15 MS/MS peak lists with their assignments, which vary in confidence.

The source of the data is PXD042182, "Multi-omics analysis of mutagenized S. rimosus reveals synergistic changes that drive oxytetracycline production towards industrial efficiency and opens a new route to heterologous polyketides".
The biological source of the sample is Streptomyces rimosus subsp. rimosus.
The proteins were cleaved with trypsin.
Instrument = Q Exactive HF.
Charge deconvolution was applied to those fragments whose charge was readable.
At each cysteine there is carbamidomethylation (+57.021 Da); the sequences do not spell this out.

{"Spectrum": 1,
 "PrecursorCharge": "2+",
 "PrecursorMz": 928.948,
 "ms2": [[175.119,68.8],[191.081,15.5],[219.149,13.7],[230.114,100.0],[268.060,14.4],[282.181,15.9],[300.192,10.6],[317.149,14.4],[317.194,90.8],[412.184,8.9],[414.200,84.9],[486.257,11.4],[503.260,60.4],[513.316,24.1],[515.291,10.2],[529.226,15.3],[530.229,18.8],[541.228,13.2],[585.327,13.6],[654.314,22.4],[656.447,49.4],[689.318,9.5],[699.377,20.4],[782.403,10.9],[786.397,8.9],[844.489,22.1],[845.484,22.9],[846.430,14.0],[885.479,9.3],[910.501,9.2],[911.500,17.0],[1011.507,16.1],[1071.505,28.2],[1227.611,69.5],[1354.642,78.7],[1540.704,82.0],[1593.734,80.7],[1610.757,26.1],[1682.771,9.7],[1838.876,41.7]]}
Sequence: VFPGGGDRPVGEADADAAR, probability 0.90
Mods: none | Elemental formula: C78H121N25O28 | Backbone bonds with an ion: 7 of 18 | Protein match: 3-dehydroshikimate dehydratase (asbF, A0ABY3Z6R1) | Protein's organism: Streptomyces rimosus | Order taken from the database: V1-F2, P3-D7, P9-E12, A13-D14, A15-D16
Labelled peaks: 175.12 = y1, 219.15 = a2, 317.19 = y3, 503.26 = y5, 689.32 = y7, 786.40 = b8, 1071.51 = y11, 1227.61 = y12, 1354.64 = b14, 1540.70 = b16, 1593.73 = b17-18, 1610.76 = y17, 1682.77 = b18

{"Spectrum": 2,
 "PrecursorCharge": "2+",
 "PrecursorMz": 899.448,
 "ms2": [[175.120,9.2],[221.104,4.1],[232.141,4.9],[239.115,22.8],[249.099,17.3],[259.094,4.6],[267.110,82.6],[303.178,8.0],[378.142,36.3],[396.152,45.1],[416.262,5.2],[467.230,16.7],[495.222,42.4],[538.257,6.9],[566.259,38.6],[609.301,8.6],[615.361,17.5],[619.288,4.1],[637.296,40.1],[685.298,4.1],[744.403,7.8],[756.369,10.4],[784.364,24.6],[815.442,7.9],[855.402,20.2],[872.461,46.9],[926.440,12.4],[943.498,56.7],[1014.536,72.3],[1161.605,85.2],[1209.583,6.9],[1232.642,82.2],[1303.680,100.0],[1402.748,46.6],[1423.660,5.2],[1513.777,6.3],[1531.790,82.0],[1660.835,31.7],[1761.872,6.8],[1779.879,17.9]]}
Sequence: HEEVAAFAAGAEAQIAGR, probability 0.99
Mods: none | Elemental formula: C77H120N24O26 | Backbone bonds with an ion: 16 of 17 | Protein match: Pyruvate dehydrogenase (Ubiquinone) (poxB, A0ABY3YVT6) | Protein's organism: Streptomyces rimosus | Order taken from the database: A13-Q14
Labelled peaks: 175.12 = y1, 232.14 = y2, 239.12 = a2, 249.10 = b2-18, 259.09 = internal EE, 267.11 = b2, 303.18 = y3, 378.14 = b3-18, 396.15 = b3, 416.26 = y4, 467.23 = a4, 495.22 = b4, 566.26 = b5, 609.30 = a6, 615.36 = y6, 619.29 = b6-18, 637.30 = b6, 744.40 = y7, 756.37 = a7, 784.36 = b7, 815.44 = y8, 855.40 = b8, 872.46 = y9, 926.44 = b9, 943.50 = y10, 1014.54 = y11, 1161.61 = y12, 1232.64 = y13, 1303.68 = y14, 1402.75 = y15, 1513.78 = y16-18, 1531.79 = y16, 1660.84 = y17

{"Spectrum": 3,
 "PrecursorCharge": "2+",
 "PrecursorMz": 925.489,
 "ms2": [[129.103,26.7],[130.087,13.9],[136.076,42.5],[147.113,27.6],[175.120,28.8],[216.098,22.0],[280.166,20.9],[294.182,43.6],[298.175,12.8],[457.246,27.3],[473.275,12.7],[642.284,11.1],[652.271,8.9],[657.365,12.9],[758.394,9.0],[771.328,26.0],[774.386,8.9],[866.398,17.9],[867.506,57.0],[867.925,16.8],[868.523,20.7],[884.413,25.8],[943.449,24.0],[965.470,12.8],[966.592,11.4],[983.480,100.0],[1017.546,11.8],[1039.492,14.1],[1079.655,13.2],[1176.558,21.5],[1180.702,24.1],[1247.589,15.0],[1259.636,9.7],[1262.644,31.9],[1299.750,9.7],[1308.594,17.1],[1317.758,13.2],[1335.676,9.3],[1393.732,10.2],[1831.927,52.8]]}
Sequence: SQETSHTIVPLSLYFK, probability 0.99
Mods: none | Elemental formula: C85H132N20O26 | Backbone bonds with an ion: 10 of 15 | Protein match: SsrA-binding protein (smpB, A0ABY3Z5R4) | Protein's organism: Streptomyces rimosus | Order taken from the database: S1-Q2, E3-S5, P10-L11, S12-L13
Labelled peaks: 129.10 = y1-18, 130.09 = y1-17, 136.08 = Imm-Y, 147.11 = y1, 216.10 = b2, 280.17 = internal PLS-18, 294.18 = y2, 298.18 = internal PLS, 457.25 = y3, 652.27 = b6-18, 657.37 = y5, 771.33 = b7, 866.40 = b8-18, 867.51 = y7, 884.41 = b8, 965.47 = b9-18, 983.48 = b9, 1079.66 = y9, 1180.70 = y10, 1262.64 = b12-18, 1299.75 = y11-18, 1317.76 = y11, 1393.73 = b13

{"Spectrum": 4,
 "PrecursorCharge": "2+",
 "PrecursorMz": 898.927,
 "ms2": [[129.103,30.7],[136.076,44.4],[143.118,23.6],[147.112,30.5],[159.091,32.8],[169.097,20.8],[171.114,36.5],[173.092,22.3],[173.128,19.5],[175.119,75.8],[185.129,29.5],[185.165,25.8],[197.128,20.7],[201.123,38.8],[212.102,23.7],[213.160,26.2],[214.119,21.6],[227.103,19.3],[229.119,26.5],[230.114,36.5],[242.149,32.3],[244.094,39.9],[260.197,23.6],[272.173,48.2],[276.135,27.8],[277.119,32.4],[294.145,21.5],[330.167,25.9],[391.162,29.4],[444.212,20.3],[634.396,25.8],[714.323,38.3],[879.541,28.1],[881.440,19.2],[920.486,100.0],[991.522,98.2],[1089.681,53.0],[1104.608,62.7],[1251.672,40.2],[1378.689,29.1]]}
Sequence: DASVETIQQEMTAFAR, probability 0.60; PGGTADRAGSATDDGHRR, probability 0.10
The evidence is split between these peptides.
Labelled peaks (best match): 175.12 = y1

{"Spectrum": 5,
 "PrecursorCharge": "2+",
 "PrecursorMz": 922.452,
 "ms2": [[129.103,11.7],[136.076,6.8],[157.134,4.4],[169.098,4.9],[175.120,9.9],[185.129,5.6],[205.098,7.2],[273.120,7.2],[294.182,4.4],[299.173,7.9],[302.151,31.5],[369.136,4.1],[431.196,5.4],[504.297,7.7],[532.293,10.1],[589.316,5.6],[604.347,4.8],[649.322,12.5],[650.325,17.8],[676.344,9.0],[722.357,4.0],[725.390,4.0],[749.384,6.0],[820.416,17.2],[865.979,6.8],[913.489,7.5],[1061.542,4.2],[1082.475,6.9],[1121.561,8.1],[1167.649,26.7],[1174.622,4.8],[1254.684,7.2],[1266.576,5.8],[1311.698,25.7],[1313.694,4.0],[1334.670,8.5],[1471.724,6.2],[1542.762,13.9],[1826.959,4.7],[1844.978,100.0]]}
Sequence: ALGGFGFGSRAFMGQGAGR, probability 0.60
Labelled peaks: 157.13 = a2, 175.12 = y1, 185.13 = b2, 299.17 = b4, 650.33 = b7

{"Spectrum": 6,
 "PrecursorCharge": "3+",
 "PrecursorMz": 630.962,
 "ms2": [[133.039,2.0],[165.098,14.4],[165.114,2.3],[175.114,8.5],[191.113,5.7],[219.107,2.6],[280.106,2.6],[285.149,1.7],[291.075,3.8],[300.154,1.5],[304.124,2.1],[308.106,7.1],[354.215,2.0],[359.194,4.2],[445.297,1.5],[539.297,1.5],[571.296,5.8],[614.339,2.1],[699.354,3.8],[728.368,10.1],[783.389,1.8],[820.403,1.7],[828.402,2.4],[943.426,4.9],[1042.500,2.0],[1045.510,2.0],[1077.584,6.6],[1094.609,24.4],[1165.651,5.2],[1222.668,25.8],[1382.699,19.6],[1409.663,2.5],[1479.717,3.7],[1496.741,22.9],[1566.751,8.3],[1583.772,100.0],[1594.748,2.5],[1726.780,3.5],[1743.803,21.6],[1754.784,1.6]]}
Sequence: FCSNCGAPLRPGAQAER, probability 0.99
Mods: only the fixed ones | Elemental formula: C77H123N27O25S2 | Backbone bonds with an ion: 8 of 16 | Protein match: Glycogen accumulation regulator GarA (garA, A0ABY3ZBN6) | Protein's organism: Streptomyces rimosus | Order taken from the database: P8-R10, P11-R17
Labelled peaks: 308.11 = b2, 539.30 = y10-17^2+, 728.37 = y7, 783.39 = y15-18^2+, 1077.58 = y10-17, 1094.61 = y10, 1165.65 = y11, 1222.67 = y12, 1382.70 = y13, 1479.72 = y14-17, 1496.74 = y14, 1566.75 = y15-17, 1583.77 = y15, 1726.78 = y16-17, 1743.80 = y16

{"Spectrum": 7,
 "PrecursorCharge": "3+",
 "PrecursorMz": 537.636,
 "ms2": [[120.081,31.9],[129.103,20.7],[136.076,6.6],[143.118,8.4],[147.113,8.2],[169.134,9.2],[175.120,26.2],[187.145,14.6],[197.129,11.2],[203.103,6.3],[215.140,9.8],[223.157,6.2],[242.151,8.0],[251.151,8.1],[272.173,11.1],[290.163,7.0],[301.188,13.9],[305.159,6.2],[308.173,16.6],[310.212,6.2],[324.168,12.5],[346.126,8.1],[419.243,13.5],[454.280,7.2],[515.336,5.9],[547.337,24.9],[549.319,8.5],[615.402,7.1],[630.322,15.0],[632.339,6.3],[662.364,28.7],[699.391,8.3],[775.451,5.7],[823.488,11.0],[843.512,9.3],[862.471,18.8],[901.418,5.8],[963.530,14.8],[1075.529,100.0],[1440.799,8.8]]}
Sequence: EIGMPVLLKPSAGGGGK, probability 0.60
Labelled peaks: 129.10 = y1-18, 147.11 = y1, 215.14 = a2, 630.32 = y8

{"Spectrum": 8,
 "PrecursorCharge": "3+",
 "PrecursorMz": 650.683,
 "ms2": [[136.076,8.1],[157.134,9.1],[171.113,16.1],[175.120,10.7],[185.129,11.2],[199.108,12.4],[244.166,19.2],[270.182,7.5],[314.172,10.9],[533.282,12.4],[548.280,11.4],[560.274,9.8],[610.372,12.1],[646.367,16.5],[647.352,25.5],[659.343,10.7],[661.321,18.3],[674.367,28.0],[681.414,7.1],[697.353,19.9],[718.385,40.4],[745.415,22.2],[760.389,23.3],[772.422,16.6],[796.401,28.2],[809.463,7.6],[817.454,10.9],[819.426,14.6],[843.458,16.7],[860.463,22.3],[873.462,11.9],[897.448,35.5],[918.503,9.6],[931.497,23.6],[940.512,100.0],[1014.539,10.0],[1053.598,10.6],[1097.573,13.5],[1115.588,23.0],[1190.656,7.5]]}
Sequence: TPEYAVVHLPAGSIAEAPK, probability 0.99
Mods: none | Elemental formula: C89H140N22O27 | Backbone bonds with an ion: 9 of 18 | Protein match: Aminomethyltransferase (gcvT2, A0ABY3Z0Z4) | Protein's organism: Streptomyces rimosus | Order taken from the database: T1-P2, E3-V6, G12-I14, A15-A17, P18-K19
Labelled peaks: 136.08 = Imm-Y, 157.13 = internal IA-28, 171.11 = a2, 185.13 = internal IA, 199.11 = b2, 244.17 = y2, 270.18 = internal AVV, 314.17 = internal IAE, 560.27 = internal PEYAV, 659.34 = internal PEYAVV, 661.32 = b6, 718.39 = b14^2+, 760.39 = b7, 772.42 = y8, 843.46 = y9, 897.45 = b8, 940.51 = y10, 1053.60 = y11, 1190.66 = y12
Further peaks fit a co-eluting peptide: RFTQLVDATTVAVNASTR (3+, m/z 650.68): 175.12 = y1, 533.28 = b4, 548.28 = y5, 646.37 = b5, 647.35 = y6, 817.45 = y8, 860.46 = b7, 918.50 = y9, 931.50 = b8

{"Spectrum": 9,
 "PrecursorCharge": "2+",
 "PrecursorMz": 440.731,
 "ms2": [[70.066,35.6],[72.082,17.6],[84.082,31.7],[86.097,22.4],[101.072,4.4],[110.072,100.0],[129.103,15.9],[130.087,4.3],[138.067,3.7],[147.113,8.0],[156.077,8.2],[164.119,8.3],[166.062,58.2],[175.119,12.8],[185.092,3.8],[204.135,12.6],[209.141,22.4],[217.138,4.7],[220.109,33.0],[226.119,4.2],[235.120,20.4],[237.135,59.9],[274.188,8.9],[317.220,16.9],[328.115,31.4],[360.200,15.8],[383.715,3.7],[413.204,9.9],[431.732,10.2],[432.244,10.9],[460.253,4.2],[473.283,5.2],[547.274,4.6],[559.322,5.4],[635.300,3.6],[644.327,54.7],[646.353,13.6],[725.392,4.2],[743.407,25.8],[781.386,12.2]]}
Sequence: VHPDDLGK, probability 0.99
Mods: none | Elemental formula: C38H61N11O13 | Backbone bonds with an ion: 7 of 7 | Protein match: RNA-binding protein KhpA (khpA, A0ABY3YY97) | Protein's organism: Streptomyces rimosus | Order taken from the database: none
Labelled peaks: 70.07 = Imm-P, 72.08 = Imm-V, 84.08 = Imm-K-17, 86.10 = Imm-L/I, 110.07 = Imm-H, 129.10 = y1-18, 130.09 = y1-17, 147.11 = y1, 204.14 = y2, 209.14 = a2, 235.12 = internal HP, 237.14 = b2, 317.22 = y3, 328.12 = internal PDD, 432.24 = y4, 547.27 = y5, 644.33 = y6, 781.39 = y7

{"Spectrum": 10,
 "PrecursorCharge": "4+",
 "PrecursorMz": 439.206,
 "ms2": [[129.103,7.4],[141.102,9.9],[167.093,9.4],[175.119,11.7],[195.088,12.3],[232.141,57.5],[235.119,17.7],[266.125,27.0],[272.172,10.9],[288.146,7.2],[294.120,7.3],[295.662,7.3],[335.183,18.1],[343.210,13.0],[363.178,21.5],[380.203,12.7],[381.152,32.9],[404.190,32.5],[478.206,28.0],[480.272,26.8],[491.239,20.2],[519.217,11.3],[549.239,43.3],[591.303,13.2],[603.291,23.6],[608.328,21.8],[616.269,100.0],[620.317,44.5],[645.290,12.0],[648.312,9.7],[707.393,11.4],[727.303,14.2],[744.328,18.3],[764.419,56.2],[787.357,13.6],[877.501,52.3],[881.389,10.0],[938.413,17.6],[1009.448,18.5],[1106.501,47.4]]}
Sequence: APHQDVPAGHQPDGDGR, probability 0.99
Mods: none | Elemental formula: C72H108N26O26 | Backbone bonds with an ion: 11 of 16 | Protein match: Potassium-transporting ATPase ATP-binding subunit (kdpB1, A0ABY3YXL4) | Protein's organism: Streptomyces rimosus | Order taken from the database: A1-D5, G14-D15
Labelled peaks: 141.10 = a2, 167.09 = internal GH-28, 175.12 = y1, 195.09 = internal GH, 232.14 = y2, 235.12 = internal PH, 266.13 = internal HQ, 288.15 = b3-18, 363.18 = internal PHQ, 381.15 = internal HQD, 404.19 = y4, 478.21 = internal PHQD, 491.24 = internal PAGHQ, 519.22 = y5, 549.24 = b5, 603.29 = y12^2+, 616.27 = y6, 620.32 = a6, 648.31 = b6, 727.30 = y7-17, 744.33 = y7, 881.39 = y8, 938.41 = y9, 1009.45 = y10, 1106.50 = y11

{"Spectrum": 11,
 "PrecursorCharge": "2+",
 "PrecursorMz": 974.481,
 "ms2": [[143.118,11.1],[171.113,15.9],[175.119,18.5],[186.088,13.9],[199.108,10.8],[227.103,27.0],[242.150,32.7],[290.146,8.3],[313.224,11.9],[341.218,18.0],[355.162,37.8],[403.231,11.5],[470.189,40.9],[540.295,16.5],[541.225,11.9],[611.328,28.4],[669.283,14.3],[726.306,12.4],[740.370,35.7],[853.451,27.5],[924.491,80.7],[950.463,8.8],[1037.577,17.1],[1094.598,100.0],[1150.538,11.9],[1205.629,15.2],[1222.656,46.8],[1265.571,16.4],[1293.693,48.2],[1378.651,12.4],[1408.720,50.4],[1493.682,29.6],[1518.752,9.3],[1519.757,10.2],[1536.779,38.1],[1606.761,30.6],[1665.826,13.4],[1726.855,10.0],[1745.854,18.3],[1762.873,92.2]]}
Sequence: ANPEQDAQGIAIEAHLDR, probability 0.99
Mods: none | Elemental formula: C81H130N26O30 | Backbone bonds with an ion: 16 of 17 | Protein match: Translation initiation factor IF-2 (infB, A0ABY3YYQ4) | Protein's organism: Streptomyces rimosus | Order taken from the database: A1-N2
Labelled peaks: 143.12 = internal GI-28, 171.11 = internal GI, 175.12 = y1, 186.09 = b2, 199.11 = internal PE-28, 227.10 = internal PE, 242.15 = internal GIA, 290.15 = y2, 355.16 = internal PEQ, 403.23 = y3, 470.19 = internal PEQD, 540.30 = y4, 541.23 = internal PEQDA, 611.33 = y5, 669.28 = internal PEQDAQ, 726.31 = b7, 740.37 = y6, 853.45 = y7, 924.49 = y8, 1037.58 = y9, 1094.60 = y10, 1205.63 = y11-17, 1222.66 = y11, 1293.69 = y12, 1408.72 = y13, 1519.76 = y14-17, 1536.78 = y14, 1665.83 = y15, 1745.85 = y16-17, 1762.87 = y16

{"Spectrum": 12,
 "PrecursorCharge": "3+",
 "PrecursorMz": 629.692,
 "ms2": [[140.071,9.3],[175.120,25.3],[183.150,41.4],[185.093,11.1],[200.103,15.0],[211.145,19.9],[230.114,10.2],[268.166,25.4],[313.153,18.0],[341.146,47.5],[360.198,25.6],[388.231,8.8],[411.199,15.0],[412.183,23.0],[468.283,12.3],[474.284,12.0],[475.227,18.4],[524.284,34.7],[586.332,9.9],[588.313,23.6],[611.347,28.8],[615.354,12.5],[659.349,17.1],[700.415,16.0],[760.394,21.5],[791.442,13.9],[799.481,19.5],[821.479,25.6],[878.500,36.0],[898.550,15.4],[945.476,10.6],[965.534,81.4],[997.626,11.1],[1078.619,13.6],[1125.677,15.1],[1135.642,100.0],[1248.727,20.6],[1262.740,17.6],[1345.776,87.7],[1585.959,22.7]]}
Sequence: QTGAAIPIGLSGPLHWLR, probability 0.99
Mods: none | Elemental formula: C87H139N25O22 | Backbone bonds with an ion: 11 of 17 | Protein match: Erythromycin esterase (SRIMR7_38240, A0ABY3ZD41) | Protein's organism: Streptomyces rimosus | Order taken from the database: Q1-T2, G3-I6, P13-L14, W16-L17
Labelled peaks: 175.12 = y1, 183.15 = internal IP-28, 200.10 = internal GAA, 211.15 = internal IP, 230.11 = b2, 268.17 = internal PIG, 341.15 = b4-17, 411.20 = b5-18, 412.18 = b5-17, 468.28 = internal PIGLS, 474.28 = y3, 524.28 = b6-18, 611.35 = y4, 791.44 = b9-18, 821.48 = y6, 878.50 = y7, 965.53 = y8, 1078.62 = y9, 1135.64 = y10, 1248.73 = y11, 1345.78 = y12

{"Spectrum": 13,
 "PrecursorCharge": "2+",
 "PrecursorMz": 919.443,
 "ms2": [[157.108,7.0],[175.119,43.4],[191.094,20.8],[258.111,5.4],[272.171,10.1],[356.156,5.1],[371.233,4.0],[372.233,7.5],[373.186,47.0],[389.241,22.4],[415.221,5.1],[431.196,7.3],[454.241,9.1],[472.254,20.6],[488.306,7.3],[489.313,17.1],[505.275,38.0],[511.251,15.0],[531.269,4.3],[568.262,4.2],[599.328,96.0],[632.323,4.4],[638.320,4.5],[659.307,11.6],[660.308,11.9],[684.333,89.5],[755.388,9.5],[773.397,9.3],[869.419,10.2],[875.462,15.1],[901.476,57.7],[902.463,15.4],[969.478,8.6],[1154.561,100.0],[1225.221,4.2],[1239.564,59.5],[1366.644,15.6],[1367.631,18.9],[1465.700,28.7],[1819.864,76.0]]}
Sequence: RTDVPDGGAPGTDGAPAGAR, probability 0.90
Mods: none | Elemental formula: C74H120N26O29 | Backbone bonds with an ion: 7 of 19 | Protein match: Phosphatidylinositol mannoside acyltransferase (SRIMR7_34180, A0ABY3ZBF4) | Protein's organism: Streptomyces rimosus | Order taken from the database: R1-D3, P5-D6, G7-A9, P10-D13, G14-A15, P16-A19
Labelled peaks: 157.11 = y1-18, 175.12 = y1, 356.16 = b3-17, 373.19 = b3, 454.24 = b4-18, 472.25 = b4, 599.33 = y7, 684.33 = b6, 869.42 = b9, 969.48 = y11, 1154.56 = y14, 1239.56 = b13, 1366.64 = y16, 1367.63 = b15, 1465.70 = y17

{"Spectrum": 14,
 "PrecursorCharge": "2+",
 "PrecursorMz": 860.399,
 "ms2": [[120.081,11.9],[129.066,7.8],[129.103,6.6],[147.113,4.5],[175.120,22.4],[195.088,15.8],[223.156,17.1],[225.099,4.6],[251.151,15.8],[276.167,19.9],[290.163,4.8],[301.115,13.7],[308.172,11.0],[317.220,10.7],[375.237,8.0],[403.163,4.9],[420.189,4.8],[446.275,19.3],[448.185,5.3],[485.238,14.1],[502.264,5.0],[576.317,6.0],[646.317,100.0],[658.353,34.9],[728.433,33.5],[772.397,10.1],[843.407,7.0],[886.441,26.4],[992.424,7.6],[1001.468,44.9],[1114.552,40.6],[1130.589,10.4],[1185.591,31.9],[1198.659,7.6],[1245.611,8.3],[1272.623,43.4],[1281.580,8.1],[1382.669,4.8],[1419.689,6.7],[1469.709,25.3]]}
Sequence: GAGDFSALDNNPDASLR, probability 0.99
Mods: none | Elemental formula: C71H110N22O28 | Backbone bonds with an ion: 12 of 16 | Protein match: DUF7847 domain-containing protein (SRIMR7_25175, A0ABY3Z552) | Protein's organism: Streptomyces rimosus | Order taken from the database: G1-A2, G3-D4, P12-D13, S15-L16
Labelled peaks: 120.08 = Imm-F, 129.07 = b2, 175.12 = y1, 301.12 = b4, 375.24 = y3, 420.19 = a5, 446.28 = y4, 448.19 = b5, 658.35 = y6, 772.40 = y7, 886.44 = y8, 1001.47 = y9, 1114.55 = y10, 1185.59 = y11, 1272.62 = y12, 1419.69 = y13

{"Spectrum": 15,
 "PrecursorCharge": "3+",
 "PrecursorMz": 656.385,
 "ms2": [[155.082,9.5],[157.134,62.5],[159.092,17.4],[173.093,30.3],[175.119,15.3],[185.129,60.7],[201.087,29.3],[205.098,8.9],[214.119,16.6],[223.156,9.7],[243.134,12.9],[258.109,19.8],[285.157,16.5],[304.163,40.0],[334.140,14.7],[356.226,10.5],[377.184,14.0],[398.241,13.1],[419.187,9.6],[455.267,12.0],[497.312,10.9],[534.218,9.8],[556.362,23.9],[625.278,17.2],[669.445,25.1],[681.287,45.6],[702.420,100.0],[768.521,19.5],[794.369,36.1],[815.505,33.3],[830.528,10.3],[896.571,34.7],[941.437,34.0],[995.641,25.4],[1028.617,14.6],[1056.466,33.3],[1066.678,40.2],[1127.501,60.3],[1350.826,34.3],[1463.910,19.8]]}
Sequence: AEGFVIGNIAVQVIGVRPK, probability 0.99
Mods: none | Elemental formula: C90H151N25O24 | Backbone bonds with an ion: 10 of 18 | Protein match: 2-C-methyl-D-erythritol 2,4-cyclodiphosphate synthase (ispF, A0ABY3Z2G8) | Protein's organism: Streptomyces rimosus | Order taken from the database: A1-E2, F4-V5, G7-I9, G15-K19
Labelled peaks: 173.09 = a2, 201.09 = b2, 258.11 = b3, 285.16 = internal IGN, 334.14 = internal EGF, 398.24 = internal IGNI, 556.36 = y5, 669.45 = y6, 768.52 = y7, 896.57 = y8, 995.64 = y9, 1066.68 = y10, 1350.83 = y13, 1463.91 = y14